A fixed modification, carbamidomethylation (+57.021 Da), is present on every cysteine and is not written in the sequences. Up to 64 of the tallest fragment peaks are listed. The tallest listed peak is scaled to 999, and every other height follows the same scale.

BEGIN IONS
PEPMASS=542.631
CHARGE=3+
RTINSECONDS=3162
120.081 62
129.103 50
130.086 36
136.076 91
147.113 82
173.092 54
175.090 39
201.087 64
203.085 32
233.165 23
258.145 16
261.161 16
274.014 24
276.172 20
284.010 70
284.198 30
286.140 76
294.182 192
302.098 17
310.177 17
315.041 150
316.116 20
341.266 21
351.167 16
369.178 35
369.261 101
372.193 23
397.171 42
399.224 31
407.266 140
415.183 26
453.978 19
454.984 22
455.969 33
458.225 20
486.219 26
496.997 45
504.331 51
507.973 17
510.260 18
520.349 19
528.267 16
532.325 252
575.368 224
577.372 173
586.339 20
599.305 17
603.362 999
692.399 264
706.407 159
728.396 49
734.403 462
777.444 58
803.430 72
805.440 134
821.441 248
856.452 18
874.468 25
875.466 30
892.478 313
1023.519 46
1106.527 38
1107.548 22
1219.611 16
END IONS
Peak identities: 147.11 -> y(1) +K | 294.18 -> y(2) +F | 407.27 -> y(3) +L | 520.35 -> y(4) +L | 577.37 -> y(5) +G | 692.40 -> y(6) +D | 821.44 -> y(7) +E | 892.48 -> y(8) +A | 1023.52 -> y(9) +M | 369.26 -> b(3) +RVI | 532.33 -> b(4) +Y | 603.36 -> b(5) +A | 734.40 -> b(6) +M | 805.44 -> b(7) +A | 1106.53 -> b(10) +EDG | 1219.61 -> b(11) +L | 129.10 -> y(1)-H2O | 130.09 -> y(1)-NH3 | 276.17 -> y(2)-H2O | 803.43 -> y(7)-H2O | 874.47 -> y(8)-H2O | 586.34 -> b(5)-NH3 | 341.27 -> a(3) | 504.33 -> a(4) | 575.37 -> a(5) | 706.41 -> a(6) | 777.44 -> a(7) | 173.09 -> int. AE-CO | 175.09 -> int. AM-CO | 201.09 -> int. AE | 203.09 -> int. AM | 233.17 -> int. LF-CO | 261.16 -> int. LF | 284.20 -> int. GLL | 286.14 -> int. DGL | 302.10 -> int. EDG | 316.12 -> int. AED | 399.22 -> int. DGLL | 415.18 -> int. EDGL | 120.08 -> F immonium | 136.08 -> Y immonium
Ranked matches:
  RVIYAMAEDGLLFK (very high)
Molecular formula: C75H120N18O20S | Bonds covered: 11 of 13 | Neutral mass: 1624.871 Da | Residues the ladder does not order: R1-I3

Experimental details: Sample organism: Homo sapiens. Fragmentation mode: HCD.